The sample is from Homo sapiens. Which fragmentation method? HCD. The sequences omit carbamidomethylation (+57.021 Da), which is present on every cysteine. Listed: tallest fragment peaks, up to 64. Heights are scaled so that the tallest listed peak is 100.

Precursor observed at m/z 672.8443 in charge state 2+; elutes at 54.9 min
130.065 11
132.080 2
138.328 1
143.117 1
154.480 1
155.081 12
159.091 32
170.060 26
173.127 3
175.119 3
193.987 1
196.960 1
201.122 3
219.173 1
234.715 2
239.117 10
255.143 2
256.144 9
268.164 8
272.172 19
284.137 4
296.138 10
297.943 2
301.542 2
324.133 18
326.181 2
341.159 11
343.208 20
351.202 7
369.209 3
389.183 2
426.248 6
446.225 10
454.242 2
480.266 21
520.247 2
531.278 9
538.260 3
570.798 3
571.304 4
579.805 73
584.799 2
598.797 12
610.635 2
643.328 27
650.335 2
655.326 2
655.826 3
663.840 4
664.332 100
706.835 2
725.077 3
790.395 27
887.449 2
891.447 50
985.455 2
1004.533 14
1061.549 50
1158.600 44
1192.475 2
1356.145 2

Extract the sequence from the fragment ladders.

From precursor m/z 672.8443 and charge 2+, the neutral mass comes to 1343.674 Da.

y ladder as read from the C-terminus, with water plus a proton (19.018) as the base:
y1 175.119: +156.101 = R
y2 272.172: +97.053 = P
y3 343.208: +71.036 = A
y4 480.266: +137.058 = H
y5 643.328: +163.062 = Y
y6 790.395: +147.067 = F
y7 891.447: +101.052 = T
y8 1004.533: +113.086 = L/I
y9 1061.549: +57.016 = G
y10 1158.600: +97.051 = P
MH+ exceeds the last y ion by 186.08, corresponding to W

In the b series, reading runs from the N-terminus and begins at a proton (1.007):
b2 284.137: +283.130 = perhaps P + W (order unknown)
b3 341.159: +57.022 = G
b4 454.242: +113.083 = L/I

For the matched peptide, WPGLTFYHAPR, the calculated mass is 1343.677 Da. The steps do not tell L from I, so the letters chosen there are not shown by the ladders.

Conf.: very strong
Fragment annotation: 155.081 [internal PG], 159.091 [Imm-W], 175.119 [y1], 255.143 [y2-NH3], 256.144 [a2], 268.164 [internal PGL], 272.172 [y2], 284.137 [b2], 326.181 [y3-NH3], 341.159 [b3], 343.208 [y3], 369.209 [internal PGLT], 426.248 [a4], 446.225 [y7++], 454.242 [b4], 480.266 [y4], 531.278 [y9++], 570.798 [y10-H2O++], 571.304 [y10-H2O++ isotope], 579.805 [y10++], 643.328 [y5], 663.840 [p-H2O++], 664.332 [p-NH3++], 790.395 [y6], 891.447 [y7], 1004.533 [y8], 1061.549 [y9], 1158.600 [y10]